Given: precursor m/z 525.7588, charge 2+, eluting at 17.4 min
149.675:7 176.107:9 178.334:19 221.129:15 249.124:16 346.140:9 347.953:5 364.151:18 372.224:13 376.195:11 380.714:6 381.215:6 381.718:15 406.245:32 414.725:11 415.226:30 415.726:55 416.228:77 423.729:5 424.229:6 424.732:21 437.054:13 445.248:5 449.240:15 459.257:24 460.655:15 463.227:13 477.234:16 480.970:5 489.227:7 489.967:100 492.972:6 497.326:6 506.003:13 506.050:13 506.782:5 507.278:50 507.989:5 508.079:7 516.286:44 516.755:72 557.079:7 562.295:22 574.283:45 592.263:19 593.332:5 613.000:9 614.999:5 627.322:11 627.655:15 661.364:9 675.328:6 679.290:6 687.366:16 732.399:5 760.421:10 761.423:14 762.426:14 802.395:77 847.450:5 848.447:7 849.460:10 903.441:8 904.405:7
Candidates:
- FTDLN[Deamidated]SPQK | 0.99
Modifications: deamidation on N5
Chemical formula: C46H71N11O17
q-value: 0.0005
From protein: Small ribosomal subunit protein uS12 (rpsL, P0A0G7)
Residues: 35-43
Taxon: Staphylococcus aureus
Order not fixed by the main ion series: P7-Q8
Labelled peaks: 221.129 (a2+); 249.124 (b2+); 346.140 (b3-H2O+); 364.151 (b3+); 372.224 (y3+); 449.240 (a4+); 459.257 (y4+); 477.234 (b4+); 516.755 (prec-H2O++); 574.283 (y5+); 592.263 (b5+); 679.290 (b6+); 687.366 (y6+); 802.395 (y7+); 903.441 (y8+); 904.405 (b8+)

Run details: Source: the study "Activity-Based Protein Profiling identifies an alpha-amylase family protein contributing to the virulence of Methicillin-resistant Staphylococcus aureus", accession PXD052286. Species of origin: Staphylococcus aureus. Experimental condition: strain: USA300 JE2; material: cells; medium: tryptic soy agar with 100 mM MgCl2; time: 24 h growth; extract: streptavidin enrichment of probe-labelled proteins. The protein sample was treated with trypsin for digestion. Measured on LTQ Orbitrap (CID).